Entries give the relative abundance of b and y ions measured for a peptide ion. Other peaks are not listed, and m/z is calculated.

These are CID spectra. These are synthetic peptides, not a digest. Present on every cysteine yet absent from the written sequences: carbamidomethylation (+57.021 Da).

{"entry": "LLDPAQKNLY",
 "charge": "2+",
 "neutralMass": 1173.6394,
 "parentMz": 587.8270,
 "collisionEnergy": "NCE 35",
 "ions": [[182.081, 12, "y1+"], [227.175, 3, "b2+"], [295.165, 18, "y2+"], [333.184, 1, "y5++"], [342.202, 9, "b3+"], [368.703, 1, "y6++"], [409.208, 1, "y3+"], [417.229, 3, "y7++"], [439.255, 1, "b4+"], [440.748, 22, "b8++"], [474.743, 15, "y8++"], [497.290, 100, "b9++"], [510.292, 1, "b5+"], [531.285, 1, "y9++"], [537.303, 2, "y4+"], [638.351, 3, "b6+"], [665.362, 1, "y5+"], [736.399, 1, "y6+"], [766.446, 2, "b7+"], [833.452, 15, "y7+"], [880.489, 46, "b8+"], [948.479, 9, "y8+"], [993.573, 50, "b9+"], [1061.563, 1, "y9+"]]}

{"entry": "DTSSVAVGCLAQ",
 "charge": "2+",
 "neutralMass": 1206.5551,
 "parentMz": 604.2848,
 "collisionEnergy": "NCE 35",
 "ions": [[217.082, 1, "b2+"], [218.114, 2, "y2+"], [304.114, 1, "b3+"], [331.198, 4, "y3+"], [391.146, 1, "b4+"], [490.214, 16, "b5+"], [491.228, 10, "y4+"], [548.250, 100, "y5+"], [561.251, 22, "b6+"], [647.318, 26, "y6+"], [660.320, 82, "b7+"], [717.341, 8, "b8+"], [718.355, 42, "y7+"], [817.424, 3, "y8+"], [877.372, 4, "b9+"], [904.456, 2, "y9+"], [990.456, 4, "b10+"], [991.488, 2, "y10+"], [1061.493, 16, "b11+"], [1092.535, 1, "y11+"]]}

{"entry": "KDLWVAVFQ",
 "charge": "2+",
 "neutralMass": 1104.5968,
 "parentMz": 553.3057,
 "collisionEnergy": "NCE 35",
 "ions": [[244.129, 1, "b2+"], [272.150, 1, "b4++"], [294.145, 76, "y2+"], [321.684, 1, "b5++"], [357.203, 3, "b6++"], [357.213, 3, "b3+"], [393.213, 7, "y3+"], [464.250, 29, "y4+"], [480.271, 2, "b8++"], [543.293, 9, "b4+"], [563.319, 6, "y5+"], [642.361, 43, "b5+"], [713.398, 13, "b6+"], [749.398, 3, "y6+"], [812.466, 100, "b7+"], [862.482, 1, "y7+"], [959.535, 28, "b8+"], [977.509, 1, "y8+"]]}

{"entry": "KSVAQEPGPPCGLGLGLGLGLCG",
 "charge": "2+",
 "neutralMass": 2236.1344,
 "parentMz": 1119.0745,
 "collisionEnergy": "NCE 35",
 "ions": [[315.203, 1, "b3+"], [349.154, 2, "y3+"], [386.240, 4, "b4+"], [406.175, 3, "y4+"], [514.298, 7, "b5+"], [519.260, 5, "y5+"], [576.279, 18, "b11++"], [576.281, 18, "y6+"], [643.341, 64, "b6+"], [661.332, 1, "b13++"], [689.365, 7, "y7+"], [740.394, 4, "b7+"], [746.385, 22, "b15++"], [746.387, 22, "y8+"], [774.896, 1, "b16++"], [797.415, 21, "b8+"], [831.438, 6, "b17++"], [859.471, 11, "y9+"], [859.948, 11, "b18++"], [894.468, 8, "b9+"], [916.490, 46, "b19++"], [916.492, 46, "y10+"], [945.001, 15, "b20++"], [991.521, 3, "b10+"], [1001.543, 45, "b21++"], [1029.576, 5, "y11+"], [1086.598, 11, "y12+"], [1151.551, 13, "b11+"], [1208.573, 6, "b12+"], [1246.628, 4, "y13+"], [1321.657, 46, "b13+"], [1343.681, 7, "y14+"], [1378.678, 10, "b14+"], [1440.734, 27, "y15+"], [1491.762, 44, "b15+"], [1497.755, 6, "y16+"], [1548.784, 9, "b16+"], [1594.808, 100, "y17+"], [1661.868, 36, "b17+"], [1718.889, 8, "b18+"], [1723.851, 10, "y18+"], [1831.974, 10, "b19+"], [1851.909, 3, "y19+"], [1888.995, 3, "b20+"], [1922.946, 4, "y20+"]]}

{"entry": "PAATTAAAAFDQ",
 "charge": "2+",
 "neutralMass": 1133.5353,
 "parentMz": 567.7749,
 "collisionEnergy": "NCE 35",
 "ions": [[169.097, 1, "b2+"], [240.134, 1, "b3+"], [262.103, 14, "y2+"], [341.182, 1, "b4+"], [409.172, 44, "y3+"], [442.230, 3, "b5+"], [480.209, 100, "y4+"], [513.267, 9, "b6+"], [551.246, 31, "y5+"], [584.304, 23, "b7+"], [622.283, 12, "y6+"], [655.341, 95, "b8+"], [693.320, 4, "y7+"], [726.378, 56, "b9+"], [794.368, 2, "y8+"], [873.446, 24, "b10+"], [895.416, 2, "y9+"], [966.453, 1, "y10+"], [988.473, 18, "b11+"]]}

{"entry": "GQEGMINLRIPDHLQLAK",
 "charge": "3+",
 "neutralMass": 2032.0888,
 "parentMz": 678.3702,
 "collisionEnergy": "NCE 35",
 "ions": [[218.150, 1, "y2+"], [230.150, 1, "y4++"], [315.130, 3, "b3+"], [331.234, 1, "y3+"], [355.221, 3, "y6++"], [372.151, 1, "b4+"], [459.293, 2, "y4+"], [461.261, 6, "y8++"], [500.256, 5, "b9++"], [503.192, 4, "b5+"], [556.798, 6, "b10++"], [572.377, 3, "y5+"], [605.324, 5, "b11++"], [652.396, 10, "y11++"], [662.838, 6, "b12++"], [709.417, 16, "y12++"], [709.436, 16, "y6+"], [730.319, 2, "b7+"], [731.367, 3, "b13++"], [765.959, 18, "y13++"], [824.462, 2, "y7+"], [831.480, 9, "y14++"], [843.403, 3, "b8+"], [851.938, 5, "b15++"], [859.990, 66, "y15++"], [908.480, 2, "b16++"], [921.515, 12, "y8+"], [924.512, 100, "y16++"], [943.999, 7, "b17++"], [988.541, 1, "y17++"], [999.504, 2, "b9+"], [1034.599, 1, "y9+"], [1112.588, 2, "b10+"], [1190.700, 1, "y10+"], [1209.641, 2, "b11+"], [1324.668, 1, "b12+"]]}

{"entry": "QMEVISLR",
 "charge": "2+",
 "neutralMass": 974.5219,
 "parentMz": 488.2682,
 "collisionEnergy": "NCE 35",
 "ions": [[175.119, 11, "y1+"], [244.663, 6, "y4++"], [260.106, 9, "b2+"], [288.203, 12, "y2+"], [294.197, 1, "y5++"], [375.235, 100, "y3+"], [389.149, 6, "b3+"], [424.239, 11, "y7++"], [488.217, 1, "b4+"], [488.319, 1, "y4+"], [587.388, 18, "y5+"], [601.301, 5, "b5+"], [688.333, 2, "b6+"], [716.430, 23, "y6+"], [801.417, 1, "b7+"], [847.471, 4, "y7+"]]}

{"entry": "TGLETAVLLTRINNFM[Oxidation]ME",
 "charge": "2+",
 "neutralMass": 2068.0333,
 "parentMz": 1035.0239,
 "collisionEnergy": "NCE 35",
 "ions": [[401.203, 6, "b4+"], [426.136, 28, "y3+"], [502.251, 4, "b5+"], [573.205, 20, "y4+"], [573.288, 20, "b6+"], [578.340, 7, "b11++"], [586.265, 14, "y9++"], [672.356, 16, "b7+"], [687.248, 18, "y5+"], [699.349, 31, "y11++"], [784.402, 17, "y13++"], [785.440, 25, "b8+"], [801.291, 46, "y6+"], [822.459, 25, "b15++"], [895.977, 77, "b16++"], [898.524, 38, "b9+"], [899.447, 27, "y15++"], [914.375, 42, "y7+"], [961.497, 44, "b17++"], [984.500, 20, "y17++"], [999.572, 56, "b10+"], [1070.476, 36, "y8+"], [1155.673, 62, "b11+"], [1171.523, 50, "y9+"], [1268.757, 100, "b12+"], [1284.608, 26, "y10+"], [1382.800, 55, "b13+"], [1397.692, 23, "y11+"], [1496.760, 45, "y12+"], [1496.843, 45, "b14+"], [1567.797, 3, "y13+"], [1643.911, 30, "b15+"], [1668.845, 1, "y14+"], [1790.947, 6, "b16+"], [1921.987, 1, "b17+"]]}

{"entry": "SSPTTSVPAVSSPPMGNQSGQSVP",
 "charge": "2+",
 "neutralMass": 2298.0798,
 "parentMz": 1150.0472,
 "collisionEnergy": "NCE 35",
 "ions": [[373.172, 1, "b4+"], [474.219, 1, "b5+"], [487.251, 2, "y5+"], [561.251, 3, "b6+"], [574.283, 1, "y6+"], [660.320, 76, "b7+"], [702.342, 1, "y7+"], [757.373, 2, "b8+"], [816.385, 1, "y8+"], [828.410, 12, "b9+"], [873.406, 4, "y9+"], [927.478, 85, "b10+"], [1014.510, 29, "b11+"], [1101.499, 61, "y11+"], [1101.542, 61, "b12+"], [1198.552, 59, "y12+"], [1198.595, 59, "b13+"], [1285.584, 23, "y13+"], [1295.648, 1, "b14+"], [1372.616, 61, "y14+"], [1426.688, 5, "b15+"], [1471.685, 13, "y15+"], [1483.710, 2, "b16+"], [1542.722, 3, "y16+"], [1597.753, 1, "b17+"], [1639.774, 100, "y17+"], [1725.811, 4, "b18+"], [1738.843, 2, "y18+"], [1812.843, 3, "b19+"], [1825.875, 3, "y19+"], [1869.865, 1, "b20+"], [1926.923, 1, "y20+"], [1997.923, 2, "b21+"]]}

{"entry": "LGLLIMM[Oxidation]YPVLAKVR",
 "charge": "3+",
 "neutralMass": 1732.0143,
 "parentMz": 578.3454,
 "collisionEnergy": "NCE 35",
 "ions": [[171.113, 1, "b2+"], [175.119, 1, "y1+"], [201.645, 1, "y3++"], [237.163, 1, "y4++"], [274.187, 1, "y2+"], [284.197, 18, "b3+"], [293.705, 1, "y5++"], [343.240, 1, "y6++"], [391.766, 4, "y7++"], [397.281, 19, "b4+"], [402.282, 1, "y3+"], [473.298, 11, "y8++"], [473.319, 11, "y4+"], [510.365, 17, "b5+"], [546.815, 14, "y9++"], [586.404, 3, "y5+"], [612.336, 85, "y10++"], [641.405, 3, "b6+"], [668.878, 87, "y11++"], [685.472, 1, "y6+"], [725.420, 100, "y12++"], [730.424, 1, "b13++"], [781.962, 10, "y13++"], [782.525, 17, "y7+"], [788.441, 2, "b7+"], [810.472, 38, "y14++"], [945.588, 2, "y8+"], [951.504, 1, "b8+"], [1048.557, 1, "b9+"], [1092.623, 1, "y9+"], [1147.625, 1, "b10+"], [1223.664, 1, "y10+"], [1260.709, 1, "b11+"], [1331.747, 1, "b12+"]]}

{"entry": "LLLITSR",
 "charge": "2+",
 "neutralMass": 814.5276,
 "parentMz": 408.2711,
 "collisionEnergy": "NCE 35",
 "ions": [[175.119, 1, "y1+"], [227.175, 55, "b2+"], [238.645, 1, "y4++"], [262.151, 4, "y2+"], [295.187, 9, "y5++"], [340.259, 20, "b3+"], [351.729, 1, "y6++"], [363.199, 23, "y3+"], [453.344, 10, "b4+"], [476.283, 35, "y4+"], [554.391, 2, "b5+"], [589.367, 100, "y5+"], [641.423, 1, "b6+"], [702.451, 3, "y6+"]]}

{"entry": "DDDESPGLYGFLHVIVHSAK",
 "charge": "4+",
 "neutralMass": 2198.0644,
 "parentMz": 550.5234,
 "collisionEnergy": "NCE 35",
 "ions": [[181.108, 1, "y5+++"], [218.150, 1, "y2+"], [221.624, 1, "y4++"], [231.061, 14, "b2+"], [251.825, 1, "y7+++"], [271.158, 1, "y5++"], [297.512, 1, "y8+++"], [305.182, 1, "y3+"], [335.206, 2, "y9+++"], [346.088, 8, "b3+"], [377.235, 1, "y7++"], [384.229, 2, "y10+++"], [403.236, 4, "y11+++"], [442.241, 2, "y4+"], [445.764, 3, "y8++"], [457.591, 27, "y12+++"], [475.131, 10, "b4+"], [495.286, 8, "y13+++"], [502.306, 6, "y9++"], [514.293, 5, "y14+++"], [546.644, 1, "y15+++"], [562.163, 5, "b5+"], [575.654, 89, "y16+++"], [575.840, 89, "y10++"], [604.351, 90, "y11++"], [632.304, 2, "b17+++"], [654.393, 7, "y6+"], [659.216, 2, "b6+"], [684.994, 1, "b19+++"], [685.883, 100, "y12++"], [695.353, 3, "y19+++"], [716.237, 17, "b7+"], [723.812, 1, "b13++"], [742.425, 13, "y13++"], [753.462, 4, "y7+"], [770.935, 24, "y14++"], [773.346, 1, "b14++"], [819.462, 41, "y15++"], [829.321, 17, "b8+"], [862.978, 26, "y16++"], [879.423, 1, "b16++"], [890.521, 1, "y8+"], [927.499, 1, "y17++"], [947.952, 1, "b17++"], [991.468, 1, "b18++"], [992.384, 1, "b9+"], [1003.605, 1, "y9+"], [1042.526, 1, "y19++"], [1049.406, 1, "b10+"], [1196.474, 1, "b11+"]]}

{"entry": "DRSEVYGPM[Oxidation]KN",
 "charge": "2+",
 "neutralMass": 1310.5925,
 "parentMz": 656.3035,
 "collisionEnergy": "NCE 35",
 "ions": [[261.156, 6, "y2+"], [272.135, 3, "b2+"], [359.167, 2, "b3+"], [363.168, 1, "y6++"], [404.185, 1, "b7++"], [408.191, 1, "y3+"], [412.702, 1, "y7++"], [452.712, 5, "b8++"], [488.210, 25, "b4+"], [505.244, 10, "y4+"], [526.229, 3, "b9++"], [562.265, 27, "y5+"], [587.278, 60, "b5+"], [590.277, 35, "b10++"], [598.790, 62, "y10++"], [725.329, 27, "y6+"], [750.342, 100, "b6+"], [807.363, 52, "b7+"], [824.397, 9, "y7+"], [904.416, 5, "b8+"], [953.440, 1, "y8+"], [1040.472, 6, "y9+"], [1051.451, 48, "b9+"], [1179.546, 7, "b10+"]]}

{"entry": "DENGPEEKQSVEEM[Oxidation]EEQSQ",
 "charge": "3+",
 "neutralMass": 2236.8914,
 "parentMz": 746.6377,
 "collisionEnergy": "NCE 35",
 "ions": [[234.108, 8, "y2+"], [245.077, 3, "b2+"], [359.120, 2, "b3+"], [362.167, 4, "y3+"], [416.141, 5, "b4+"], [450.191, 1, "b8++"], [491.210, 4, "y4+"], [513.194, 2, "b5+"], [514.220, 7, "b9++"], [557.736, 4, "b10++"], [607.270, 30, "b11++"], [620.252, 6, "y5+"], [642.237, 7, "b6+"], [671.792, 26, "b12++"], [734.317, 27, "y12++"], [736.313, 16, "b13++"], [767.288, 5, "y6+"], [771.279, 13, "b7+"], [798.838, 3, "y13++"], [809.831, 9, "b14++"], [863.360, 3, "y14++"], [874.352, 19, "b15++"], [896.330, 15, "y7+"], [899.374, 5, "b8+"], [911.886, 5, "y15++"], [938.873, 16, "b16++"], [940.397, 10, "y16++"], [997.418, 16, "y17++"], [1002.902, 100, "b17++"], [1025.373, 22, "y8+"], [1027.433, 7, "b9+"], [1046.418, 88, "b18++"], [1114.465, 2, "b10+"], [1124.441, 1, "y9+"], [1211.473, 3, "y10+"], [1213.533, 6, "b11+"], [1339.532, 1, "y11+"], [1342.576, 2, "b12+"], [1471.618, 1, "b13+"], [1618.654, 1, "b14+"], [1747.696, 1, "b15+"], [1876.739, 1, "b16+"]]}